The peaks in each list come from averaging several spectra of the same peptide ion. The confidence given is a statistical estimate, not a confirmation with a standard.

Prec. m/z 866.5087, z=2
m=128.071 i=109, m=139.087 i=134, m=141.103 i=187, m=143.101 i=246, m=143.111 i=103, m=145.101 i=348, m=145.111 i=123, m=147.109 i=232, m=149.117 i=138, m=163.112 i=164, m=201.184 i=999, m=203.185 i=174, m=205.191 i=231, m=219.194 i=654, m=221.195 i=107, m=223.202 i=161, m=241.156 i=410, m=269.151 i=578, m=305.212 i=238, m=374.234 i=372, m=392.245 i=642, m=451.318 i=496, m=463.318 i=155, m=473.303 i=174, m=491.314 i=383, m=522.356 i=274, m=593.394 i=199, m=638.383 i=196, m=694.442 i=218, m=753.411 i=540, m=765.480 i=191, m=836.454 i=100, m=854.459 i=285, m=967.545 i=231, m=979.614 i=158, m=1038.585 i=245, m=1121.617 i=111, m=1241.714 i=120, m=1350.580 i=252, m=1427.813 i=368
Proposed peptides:
1) (itraq8)-SVFDTLATAAK(itraq8), 0.99
Mods: an iTRAQ 8-plex tag on the N-terminus and an iTRAQ 8-plex tag on K11 | Elemental formula: C64[13C]14H130N18[15N]2O23 | Theoretical neutral mass: 1731.0028 Da | Intensity explained: 48% | Bonds covered: 10 of 10
Fragment matches: 451.318 (y(1)) | 522.356 (y(2)) | 593.394 (y(3)) | 694.442 (y(4)) | 765.480 (y(5)) | 979.614 (y(7)) | 1241.714 (y(9)) | 392.245 (b(1)) | 491.314 (b(2)) | 638.383 (b(3)) | 753.411 (b(4)) | 854.459 (b(5)) | 967.545 (b(6)) | 1038.585 (b(7)) | 374.234 (y(5)-H2O++) | 473.303 (b(2)-H2O) | 836.454 (b(5)-H2O) | 1121.617 (b(8)-H2O) | 463.318 (a(2)) | 305.212 (whole tag)

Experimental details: The sample comes from Escherichia coli. Ion dissociation was performed by HCD.